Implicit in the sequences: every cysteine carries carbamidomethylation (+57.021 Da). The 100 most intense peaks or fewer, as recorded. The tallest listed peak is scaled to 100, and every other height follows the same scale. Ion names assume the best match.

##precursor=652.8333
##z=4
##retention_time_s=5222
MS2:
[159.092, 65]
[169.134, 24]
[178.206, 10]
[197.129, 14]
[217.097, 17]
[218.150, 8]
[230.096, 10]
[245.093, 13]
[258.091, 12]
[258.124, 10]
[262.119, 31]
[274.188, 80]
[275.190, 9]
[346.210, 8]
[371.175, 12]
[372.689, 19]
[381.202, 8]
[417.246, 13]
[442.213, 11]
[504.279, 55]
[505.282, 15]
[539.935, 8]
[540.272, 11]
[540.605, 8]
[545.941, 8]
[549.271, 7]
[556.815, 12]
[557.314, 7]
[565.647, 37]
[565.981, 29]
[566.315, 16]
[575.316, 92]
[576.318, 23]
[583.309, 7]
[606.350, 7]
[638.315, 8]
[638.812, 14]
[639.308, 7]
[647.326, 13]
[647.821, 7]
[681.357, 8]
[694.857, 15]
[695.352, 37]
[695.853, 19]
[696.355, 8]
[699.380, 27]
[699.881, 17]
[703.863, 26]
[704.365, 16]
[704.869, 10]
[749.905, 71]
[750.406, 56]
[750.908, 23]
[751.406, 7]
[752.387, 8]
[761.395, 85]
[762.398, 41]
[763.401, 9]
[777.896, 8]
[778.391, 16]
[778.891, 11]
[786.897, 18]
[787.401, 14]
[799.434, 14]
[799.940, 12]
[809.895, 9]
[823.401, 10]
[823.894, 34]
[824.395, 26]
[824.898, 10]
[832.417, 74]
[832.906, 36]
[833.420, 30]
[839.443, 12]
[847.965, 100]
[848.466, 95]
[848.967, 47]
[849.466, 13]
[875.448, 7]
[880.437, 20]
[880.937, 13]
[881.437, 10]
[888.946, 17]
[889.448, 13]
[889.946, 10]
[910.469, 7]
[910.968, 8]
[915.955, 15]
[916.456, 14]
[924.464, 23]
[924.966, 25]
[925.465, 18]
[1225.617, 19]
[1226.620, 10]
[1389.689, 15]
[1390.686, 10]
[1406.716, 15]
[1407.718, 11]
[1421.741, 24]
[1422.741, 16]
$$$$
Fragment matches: 218.15 = y2; 346.21 = y3; 417.25 = y4; 504.28 = y5; 575.32 = y6; 761.40 = y7; 381.20 = y7 2+; 647.33 = b12 2+; 1406.72 = b13; 703.86 = b13 2+; 752.39 = b14 2+; 888.95 = b16 2+; 924.46 = b17 2+; 372.69 = y7-NH3 2+; 880.44 = b8-NH3; 638.32 = b12-H2O 2+; 638.81 = b12-NH3 2+; 1389.69 = b13-NH3; 694.86 = b13-H2O 2+; 695.35 = b13-NH3 2+; 823.40 = b15-H2O 2+; 823.89 = b15-NH3 2+; 915.96 = b17-NH3 2+; 230.10 = PC-CO internal; 258.09 = PC internal; 258.12 = AW internal; 371.18 = LPC internal; 442.21 = PCLA internal; 159.09 = W immonium; 505.28 = y5 13C; 576.32 = y6 13C; 639.31 = b12-NH3 2+ 13C; 695.85 = b13-NH3 2+ 13C; 696.36 = b13-NH3 2+ 13C2; 704.37 = b13 2+ 13C; 704.87 = b13 2+ 13C2; 762.40 = y7 13C; 763.40 = y7 13C2; 824.40 = b15-NH3 2+ 13C; 824.90 = b15-NH3 2+ 13C2; 881.44 = b8-NH3 13C; 889.45 = b16 2+ 13C; 889.95 = b16 2+ 13C2; 916.46 = b17-NH3 2+ 13C; 924.97 = b17 2+ 13C; 925.47 = b17 2+ 13C2; 1390.69 = b13-NH3 13C; 1407.72 = b13 13C
Leading candidate: QYQGHLAVTTHGLPCLAWASAQAK (high)
Mods: only the fixed ones; Formula: C116H178N34O33S; Theoretical neutral mass: 2607.3016 Da; Error: +0.9 ppm; Share of listed intensity explained: 45%; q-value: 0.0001; Neutral mass: 2607.304 Da

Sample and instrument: The sample is from Macaca mulatta. High Select depletion of abundant plasma proteins, detergent-cocktail extraction, precipitation and on-pellet trypsin digestion (SEPOD); nano-LC on 65 cm CSH C18 column, 180 min gradient, Orbitrap Fusion Lumos DDA, 240k MS1, HCD MS2 in Orbitrap. Sample conditions: material: depleted plasma; health: cortical injury of primary motor cortex; time: 14 days after injury (before second infusion). Proteolytic enzyme: trypsin. MS2 spectra: HCD, acquired on Orbitrap Fusion Lumos.